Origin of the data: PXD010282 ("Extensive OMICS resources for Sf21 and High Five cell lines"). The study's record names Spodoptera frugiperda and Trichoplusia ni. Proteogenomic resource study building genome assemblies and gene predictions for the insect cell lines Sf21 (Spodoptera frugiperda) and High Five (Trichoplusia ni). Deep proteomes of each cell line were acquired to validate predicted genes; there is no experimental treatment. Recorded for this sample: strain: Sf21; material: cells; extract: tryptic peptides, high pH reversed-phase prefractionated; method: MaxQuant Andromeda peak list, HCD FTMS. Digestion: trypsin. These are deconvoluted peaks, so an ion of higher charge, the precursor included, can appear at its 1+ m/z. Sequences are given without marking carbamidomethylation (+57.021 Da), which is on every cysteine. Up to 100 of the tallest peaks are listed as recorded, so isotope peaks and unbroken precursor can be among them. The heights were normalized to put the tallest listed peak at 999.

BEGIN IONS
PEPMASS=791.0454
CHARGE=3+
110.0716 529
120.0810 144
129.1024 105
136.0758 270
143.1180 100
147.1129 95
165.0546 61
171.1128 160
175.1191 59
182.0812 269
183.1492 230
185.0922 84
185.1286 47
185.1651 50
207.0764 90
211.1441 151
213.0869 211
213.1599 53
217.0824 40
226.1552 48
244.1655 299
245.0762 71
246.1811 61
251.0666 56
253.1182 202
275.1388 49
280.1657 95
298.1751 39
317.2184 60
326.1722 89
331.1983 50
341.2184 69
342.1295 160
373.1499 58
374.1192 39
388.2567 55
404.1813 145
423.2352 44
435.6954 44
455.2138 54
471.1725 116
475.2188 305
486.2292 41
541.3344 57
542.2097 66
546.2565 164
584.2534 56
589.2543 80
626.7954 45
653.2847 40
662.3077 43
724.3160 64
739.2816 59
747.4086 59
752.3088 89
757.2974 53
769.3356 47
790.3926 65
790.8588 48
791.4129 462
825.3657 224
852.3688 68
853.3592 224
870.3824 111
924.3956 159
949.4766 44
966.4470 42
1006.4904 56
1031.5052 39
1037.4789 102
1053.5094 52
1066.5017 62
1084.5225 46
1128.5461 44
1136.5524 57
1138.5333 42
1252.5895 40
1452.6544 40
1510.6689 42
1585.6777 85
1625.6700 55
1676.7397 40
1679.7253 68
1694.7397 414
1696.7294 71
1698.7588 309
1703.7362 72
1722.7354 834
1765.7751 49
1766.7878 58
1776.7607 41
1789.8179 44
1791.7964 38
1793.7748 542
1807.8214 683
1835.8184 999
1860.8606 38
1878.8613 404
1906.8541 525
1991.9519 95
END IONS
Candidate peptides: {"LPDEEANTITAYHEGGHAIVAY": "99%"}
Modifications: none
Elemental formula: C105H155N27O36
Error: +0.7 ppm
Share of listed intensity explained: 44%
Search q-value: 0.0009
Observed mass: 2370.114 Da
Termini: one end was not made by the enzyme
Order not shown by the fragments: L1-P2, A6-N7, I9-T10, A11-Y12, H13-G16, I19-V20
Peak assignments: y1+ 182.0812, y2+ 253.1182, y10+ 1053.5094, b2+ 211.1441, b3+ 326.1722, b4+ 455.2138, b5+ 584.2534, b7+ 769.3356, b8+ 870.3824, b10+ 1084.5225, b16+ 1698.7588, b17+ 1835.8184, b18+ 1906.8541, b7-NH3+ 752.3088, b8-H2O+ 852.3688, b8-NH3+ 853.3592, b9-NH3+ 966.4470, b10-H2O+ 1066.5017, b11-NH3+ 1138.5333, a2+ 183.1492, a3+ 298.1751, a17+ 1807.8214, a18+ 1878.8613, int PDE 342.1295, int DEE 374.1192, int PDEE 471.1725, int PDEEA 542.2097, imm. H 110.0716, imm. Y 136.0758